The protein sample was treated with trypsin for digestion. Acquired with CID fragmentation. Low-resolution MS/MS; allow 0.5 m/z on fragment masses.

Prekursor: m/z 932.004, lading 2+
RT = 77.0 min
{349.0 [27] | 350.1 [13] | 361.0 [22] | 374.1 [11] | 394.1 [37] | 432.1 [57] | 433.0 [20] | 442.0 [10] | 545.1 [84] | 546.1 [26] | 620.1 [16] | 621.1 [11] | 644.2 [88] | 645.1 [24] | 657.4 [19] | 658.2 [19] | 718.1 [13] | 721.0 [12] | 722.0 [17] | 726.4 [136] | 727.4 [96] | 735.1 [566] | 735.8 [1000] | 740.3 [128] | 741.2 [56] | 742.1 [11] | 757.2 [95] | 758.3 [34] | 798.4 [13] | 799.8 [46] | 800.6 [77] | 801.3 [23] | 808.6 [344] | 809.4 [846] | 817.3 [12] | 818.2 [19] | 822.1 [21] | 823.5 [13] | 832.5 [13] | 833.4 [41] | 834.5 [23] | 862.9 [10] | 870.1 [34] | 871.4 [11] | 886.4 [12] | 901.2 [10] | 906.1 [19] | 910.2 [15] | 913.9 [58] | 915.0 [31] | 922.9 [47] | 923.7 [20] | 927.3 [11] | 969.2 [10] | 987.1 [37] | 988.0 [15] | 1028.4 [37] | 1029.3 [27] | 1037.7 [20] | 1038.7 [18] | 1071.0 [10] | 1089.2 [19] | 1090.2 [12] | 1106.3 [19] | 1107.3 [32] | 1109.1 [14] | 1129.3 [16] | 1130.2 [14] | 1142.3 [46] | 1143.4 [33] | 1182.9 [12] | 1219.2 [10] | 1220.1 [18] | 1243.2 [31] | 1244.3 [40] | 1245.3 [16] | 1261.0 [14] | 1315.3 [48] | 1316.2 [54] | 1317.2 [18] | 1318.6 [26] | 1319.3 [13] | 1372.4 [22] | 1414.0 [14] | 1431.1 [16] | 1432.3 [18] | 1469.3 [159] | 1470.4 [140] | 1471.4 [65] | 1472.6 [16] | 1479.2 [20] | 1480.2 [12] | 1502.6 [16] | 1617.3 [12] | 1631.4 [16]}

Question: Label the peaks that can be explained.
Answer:
735.8 y14++
809.4 y15++
1469.3 y14+
1470.4 y14+ iso1
726.4 y14-H2O++
740.3 y7-NH3+
757.2 y7+
644.2 y6+
545.1 y5+
432.1 y4+
741.2 y7-NH3+ iso1
922.9 parent-H2O++
799.8 y15-H2O++
394.1 b3+
1028.4 y10+
758.3 y7+ iso1
1029.3 y10+ iso1
546.1 y5+ iso1
1318.6 b12+
645.1 y6+ iso1
361.0 y3+
433.0 y4+ iso1

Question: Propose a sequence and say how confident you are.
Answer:
- FVFPETNTGIIVLAEGR - 99%